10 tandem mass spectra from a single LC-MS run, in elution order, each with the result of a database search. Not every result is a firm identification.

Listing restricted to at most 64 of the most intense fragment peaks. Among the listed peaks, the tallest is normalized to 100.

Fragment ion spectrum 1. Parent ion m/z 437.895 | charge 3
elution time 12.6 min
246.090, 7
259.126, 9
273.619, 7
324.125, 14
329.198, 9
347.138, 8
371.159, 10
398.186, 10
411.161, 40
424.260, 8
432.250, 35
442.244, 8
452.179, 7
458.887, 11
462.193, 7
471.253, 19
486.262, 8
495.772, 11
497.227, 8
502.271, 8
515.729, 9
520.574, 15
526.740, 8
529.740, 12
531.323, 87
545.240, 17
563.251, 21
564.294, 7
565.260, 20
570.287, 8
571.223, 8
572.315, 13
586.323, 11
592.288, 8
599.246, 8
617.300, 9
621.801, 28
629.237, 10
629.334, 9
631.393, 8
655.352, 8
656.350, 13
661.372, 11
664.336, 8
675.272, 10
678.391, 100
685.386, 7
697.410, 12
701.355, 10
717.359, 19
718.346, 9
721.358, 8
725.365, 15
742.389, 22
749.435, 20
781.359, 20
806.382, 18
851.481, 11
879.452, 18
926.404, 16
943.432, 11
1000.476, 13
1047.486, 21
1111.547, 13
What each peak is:
| m/z | ion |
|---|---|
| 432.250 | y3 |
| 531.323 | y4 |
| 678.391 | y5 |
| 749.435 | y6 |
| 592.288 | y10++ |
| 462.193 | b4 |
| 563.251 | b5 |
| 781.359 | b7 |
| 661.372 | y5-NH3 |
| 545.240 | b5-H2O |
| 273.619 | b5-NH3++ |
| 570.287 | b6-CH4SO |
| 717.359 | b7-CH4SO |
Ranked matches:
1) KEGM[Oxidation]TAFVEKR (very strong, 99%)

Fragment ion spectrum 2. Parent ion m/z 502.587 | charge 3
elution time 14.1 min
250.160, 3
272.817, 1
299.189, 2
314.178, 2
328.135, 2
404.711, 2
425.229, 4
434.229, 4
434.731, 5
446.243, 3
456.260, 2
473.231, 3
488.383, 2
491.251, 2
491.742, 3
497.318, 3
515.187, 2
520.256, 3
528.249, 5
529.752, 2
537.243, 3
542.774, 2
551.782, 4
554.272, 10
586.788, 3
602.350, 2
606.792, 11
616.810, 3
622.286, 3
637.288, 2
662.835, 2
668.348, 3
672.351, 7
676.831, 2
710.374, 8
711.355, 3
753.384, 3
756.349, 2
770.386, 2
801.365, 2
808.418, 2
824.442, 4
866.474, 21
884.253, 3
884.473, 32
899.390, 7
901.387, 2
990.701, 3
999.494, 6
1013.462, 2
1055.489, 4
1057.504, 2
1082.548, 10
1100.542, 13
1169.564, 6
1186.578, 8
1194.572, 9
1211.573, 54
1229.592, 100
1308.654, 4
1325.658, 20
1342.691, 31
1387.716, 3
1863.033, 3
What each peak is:
| m/z | ion |
|---|---|
| 446.243 | y3 |
| 602.350 | y4 |
| 884.473 | y7 |
| 999.494 | y8 |
| 1100.542 | y9 |
| 1229.592 | y10 |
| 1342.691 | y11 |
| 770.386 | y6-NH3 |
| 866.474 | y7-H2O |
| 434.229 | y7-NH3++ |
| 491.251 | y8-H2O++ |
| 491.742 | y8-NH3++ |
| 1082.548 | y9-H2O |
| 1211.573 | y10-H2O |
| 606.792 | y10-NH3++ |
| 1325.658 | y11-NH3 |
| 662.835 | y11-H2O++ |
Ranked matches:
1) YIETDPANRDRR (very strong, 99%)

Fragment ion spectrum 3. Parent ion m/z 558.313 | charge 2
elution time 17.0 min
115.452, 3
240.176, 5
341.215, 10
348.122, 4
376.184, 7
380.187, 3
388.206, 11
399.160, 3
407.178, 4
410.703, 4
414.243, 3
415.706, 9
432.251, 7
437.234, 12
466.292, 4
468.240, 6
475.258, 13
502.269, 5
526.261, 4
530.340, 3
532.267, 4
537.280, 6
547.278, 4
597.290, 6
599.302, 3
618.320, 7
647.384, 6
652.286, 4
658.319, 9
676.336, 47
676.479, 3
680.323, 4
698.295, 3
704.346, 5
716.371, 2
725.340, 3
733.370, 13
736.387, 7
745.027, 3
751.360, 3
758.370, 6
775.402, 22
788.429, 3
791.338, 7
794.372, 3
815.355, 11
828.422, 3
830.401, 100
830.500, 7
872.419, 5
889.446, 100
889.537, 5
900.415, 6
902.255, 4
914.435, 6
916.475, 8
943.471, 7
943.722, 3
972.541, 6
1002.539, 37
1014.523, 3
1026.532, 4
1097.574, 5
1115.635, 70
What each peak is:
| m/z | ion |
|---|---|
| 475.258 | y4 |
| 676.336 | y6 |
| 775.402 | y7 |
| 388.206 | y7++ |
| 889.446 | y8 |
| 1002.539 | y9 |
| 341.215 | b3 |
| 658.319 | y6-H2O |
| 758.370 | y7-NH3 |
| 872.419 | y8-NH3 |
Ranked matches:
1) ILNVSNKGDR (very strong, 99%)

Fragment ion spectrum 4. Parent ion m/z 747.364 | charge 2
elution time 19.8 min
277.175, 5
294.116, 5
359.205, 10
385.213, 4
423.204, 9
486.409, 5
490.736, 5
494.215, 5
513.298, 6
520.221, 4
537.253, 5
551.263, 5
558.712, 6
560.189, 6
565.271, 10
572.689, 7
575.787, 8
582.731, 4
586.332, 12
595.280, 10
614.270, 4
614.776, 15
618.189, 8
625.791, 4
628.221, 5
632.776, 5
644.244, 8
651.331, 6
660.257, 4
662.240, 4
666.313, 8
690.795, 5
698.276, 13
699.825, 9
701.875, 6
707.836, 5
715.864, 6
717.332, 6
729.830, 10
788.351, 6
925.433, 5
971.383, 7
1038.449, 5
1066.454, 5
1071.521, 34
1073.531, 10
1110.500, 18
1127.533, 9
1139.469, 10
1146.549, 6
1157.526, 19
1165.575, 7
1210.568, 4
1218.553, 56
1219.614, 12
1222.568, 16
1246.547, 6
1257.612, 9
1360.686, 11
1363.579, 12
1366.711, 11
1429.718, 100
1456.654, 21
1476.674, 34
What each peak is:
| m/z | ion |
|---|---|
| 385.213 | y3 |
| 1071.521 | y9 |
| 1218.553 | y10 |
| 423.204 | b3 |
| 359.205 | b3-CH4SO |
| 1146.549 | b10-CH4SO |
Ranked matches:
1) FKM[Oxidation]PSM[Oxidation]NIQTHK (strong, 90%)

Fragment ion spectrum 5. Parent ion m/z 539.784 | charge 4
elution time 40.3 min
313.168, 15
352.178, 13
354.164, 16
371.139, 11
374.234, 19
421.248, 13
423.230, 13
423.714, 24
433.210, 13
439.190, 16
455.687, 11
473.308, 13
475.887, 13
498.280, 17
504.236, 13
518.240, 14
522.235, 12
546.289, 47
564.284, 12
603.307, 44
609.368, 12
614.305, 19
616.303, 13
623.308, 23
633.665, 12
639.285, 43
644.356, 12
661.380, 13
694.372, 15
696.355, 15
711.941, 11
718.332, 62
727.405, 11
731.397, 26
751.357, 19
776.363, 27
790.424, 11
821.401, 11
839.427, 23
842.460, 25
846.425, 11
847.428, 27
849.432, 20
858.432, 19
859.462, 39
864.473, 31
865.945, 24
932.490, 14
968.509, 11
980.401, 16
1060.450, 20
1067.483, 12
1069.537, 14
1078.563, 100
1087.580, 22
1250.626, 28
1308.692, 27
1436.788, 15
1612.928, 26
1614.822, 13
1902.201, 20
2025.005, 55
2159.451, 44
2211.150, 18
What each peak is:
| m/z | ion |
|---|---|
| 433.210 | y3 |
| 504.236 | y4 |
| 603.307 | y5 |
| 718.332 | y6 |
| 846.425 | y7 |
| 423.714 | y7++ |
| 1087.580 | y10 |
| 1250.626 | y11 |
| 1069.537 | b9 |
| 2025.005 | y18-H2O |
| 623.308 | b6-H2O |
Ranked matches:
1) LQGQVDKHYAGLKDVAEER (strong, 90%)

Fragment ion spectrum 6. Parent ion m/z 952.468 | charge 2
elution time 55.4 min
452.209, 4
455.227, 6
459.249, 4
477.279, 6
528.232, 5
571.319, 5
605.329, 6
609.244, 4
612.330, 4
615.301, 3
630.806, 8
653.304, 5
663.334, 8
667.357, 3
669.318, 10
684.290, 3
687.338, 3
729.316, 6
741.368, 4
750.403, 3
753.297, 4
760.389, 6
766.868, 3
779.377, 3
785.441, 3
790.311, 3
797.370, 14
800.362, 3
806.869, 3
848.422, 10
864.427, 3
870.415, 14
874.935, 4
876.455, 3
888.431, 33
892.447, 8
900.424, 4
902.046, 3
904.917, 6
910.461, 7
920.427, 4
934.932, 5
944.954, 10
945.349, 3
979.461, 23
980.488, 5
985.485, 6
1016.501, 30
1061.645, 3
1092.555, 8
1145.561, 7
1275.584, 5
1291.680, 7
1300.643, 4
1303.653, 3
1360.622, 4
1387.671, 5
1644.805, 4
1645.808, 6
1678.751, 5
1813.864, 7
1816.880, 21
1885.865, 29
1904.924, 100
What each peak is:
| m/z | ion |
|---|---|
| 663.334 | y7 |
| 848.422 | y10 |
| 1016.501 | y12 |
| 1145.561 | y13 |
| 1387.671 | y15 |
| 1644.805 | y18 |
| 888.431 | b9 |
| 985.485 | b10 |
| 864.427 | y19-H2O++ |
| 612.330 | b7-H2O |
| 741.368 | b8-H2O |
| 870.415 | b9-H2O |
| 1645.808 | y18 13C |
Ranked matches:
1) TGTLGSLEEPAGGASVSAGSR (strong, 90%)

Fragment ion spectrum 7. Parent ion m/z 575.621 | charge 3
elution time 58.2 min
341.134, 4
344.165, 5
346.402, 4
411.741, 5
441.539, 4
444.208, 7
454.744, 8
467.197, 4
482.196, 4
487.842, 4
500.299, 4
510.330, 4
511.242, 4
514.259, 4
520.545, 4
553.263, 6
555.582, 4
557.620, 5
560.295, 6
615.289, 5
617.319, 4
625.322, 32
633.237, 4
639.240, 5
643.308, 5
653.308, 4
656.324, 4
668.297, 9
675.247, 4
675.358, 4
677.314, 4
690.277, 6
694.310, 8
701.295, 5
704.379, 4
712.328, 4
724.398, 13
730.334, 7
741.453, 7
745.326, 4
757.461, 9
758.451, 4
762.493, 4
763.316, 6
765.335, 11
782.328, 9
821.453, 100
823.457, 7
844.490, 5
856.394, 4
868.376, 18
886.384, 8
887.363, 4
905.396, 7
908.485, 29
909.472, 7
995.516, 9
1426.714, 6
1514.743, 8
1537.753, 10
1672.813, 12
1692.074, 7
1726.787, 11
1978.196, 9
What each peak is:
| m/z | ion |
|---|---|
| 625.322 | y5 |
| 724.398 | y6 |
| 821.453 | y7 |
| 908.485 | y8 |
| 454.744 | y8++ |
| 995.516 | y9 |
| 643.308 | b6 |
| 730.334 | b7 |
| 844.490 | y8-CH4SO |
| 511.242 | b5-H2O |
| 712.328 | b7-H2O |
| 886.384 | b9-H2O |
| 887.363 | b9-NH3 |
| 1514.743 | b15-CH4SO |
Ranked matches:
1) EGKDVNSSSPVM[Oxidation]LAFK (strong, 90%)

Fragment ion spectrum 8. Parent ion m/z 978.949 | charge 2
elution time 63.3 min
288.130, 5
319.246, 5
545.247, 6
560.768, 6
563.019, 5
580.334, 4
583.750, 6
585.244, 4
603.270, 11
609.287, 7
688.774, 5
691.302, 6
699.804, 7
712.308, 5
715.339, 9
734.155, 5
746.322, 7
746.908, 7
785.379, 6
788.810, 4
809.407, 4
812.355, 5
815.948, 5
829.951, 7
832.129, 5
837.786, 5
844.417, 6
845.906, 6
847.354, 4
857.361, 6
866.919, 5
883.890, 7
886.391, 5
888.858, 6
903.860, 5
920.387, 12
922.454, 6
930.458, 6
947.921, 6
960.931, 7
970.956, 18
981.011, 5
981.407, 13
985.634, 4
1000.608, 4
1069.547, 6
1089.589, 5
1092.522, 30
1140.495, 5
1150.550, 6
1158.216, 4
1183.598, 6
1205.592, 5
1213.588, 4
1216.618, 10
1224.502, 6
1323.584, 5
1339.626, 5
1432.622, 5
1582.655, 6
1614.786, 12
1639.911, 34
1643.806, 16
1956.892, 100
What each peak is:
| m/z | ion |
|---|---|
| 1092.522 | y9 |
| 1205.592 | y10 |
| 1582.655 | b13 |
| 847.354 | b7-H2O |
| 1956.892 | p |
Ranked matches:
1) M[Oxidation]EQLM[Oxidation]SITQEETESLR (weak, 60%)
2) other (weak, 40%)

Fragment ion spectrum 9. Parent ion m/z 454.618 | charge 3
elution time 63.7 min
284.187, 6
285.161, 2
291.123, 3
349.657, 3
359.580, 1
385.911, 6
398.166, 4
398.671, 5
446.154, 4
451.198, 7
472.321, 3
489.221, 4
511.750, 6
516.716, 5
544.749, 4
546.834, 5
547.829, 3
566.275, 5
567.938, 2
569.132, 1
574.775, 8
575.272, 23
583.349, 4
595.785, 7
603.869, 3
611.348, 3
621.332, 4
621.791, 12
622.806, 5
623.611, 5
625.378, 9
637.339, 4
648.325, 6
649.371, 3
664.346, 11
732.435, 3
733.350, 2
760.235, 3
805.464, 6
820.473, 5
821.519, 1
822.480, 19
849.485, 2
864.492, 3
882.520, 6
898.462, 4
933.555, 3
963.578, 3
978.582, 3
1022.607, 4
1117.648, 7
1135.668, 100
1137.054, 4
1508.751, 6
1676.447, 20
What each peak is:
| m/z | ion |
|---|---|
| 1022.607 | y8 |
| 1135.668 | y9 |
Ranked matches:
1) LLLLQHLWLGR (weak, 60%)
2) other (weak, 40%)

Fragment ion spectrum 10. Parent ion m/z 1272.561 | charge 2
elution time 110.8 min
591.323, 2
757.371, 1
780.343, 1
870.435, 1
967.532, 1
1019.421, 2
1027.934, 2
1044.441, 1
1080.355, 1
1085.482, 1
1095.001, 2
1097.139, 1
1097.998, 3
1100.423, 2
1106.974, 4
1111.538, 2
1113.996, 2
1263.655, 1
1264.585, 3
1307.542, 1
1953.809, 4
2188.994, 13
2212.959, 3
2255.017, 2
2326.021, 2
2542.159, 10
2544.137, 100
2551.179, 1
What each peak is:
| m/z | ion |
|---|---|
| 1953.809 | y16 |
| 1027.934 | y17++ |
| 2326.021 | y20 |
| 591.323 | b6 |
| 1111.538 | b10 |
| 1019.421 | y17-NH3++ |
| 2544.137 | p |
Ranked matches:
1) FATGITPFEFENM[Oxidation]AESTGM[Oxidation]YLR (weak, 60%)
2) other (weak, 40%)

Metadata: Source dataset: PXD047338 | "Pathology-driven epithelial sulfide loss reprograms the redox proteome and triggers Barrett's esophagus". Sample organism: Homo sapiens. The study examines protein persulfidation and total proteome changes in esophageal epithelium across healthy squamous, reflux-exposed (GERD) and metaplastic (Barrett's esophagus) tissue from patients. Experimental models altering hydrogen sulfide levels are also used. Biopsies lysed in HEN buffer with NBF-Cl; persulfidated proteins enriched (dimedone-based switch) or total proteome after methanol/chloroform precipitation; trypsin digestion, HLB desalting; nanoLC C18 gradient, timsTOF Pro 2 PASEF DDA; PEAKS Online. Recorded for this sample: material: esophageal biopsy. Enzyme: trypsin. The peptides were measured on timsTOF Pro 2.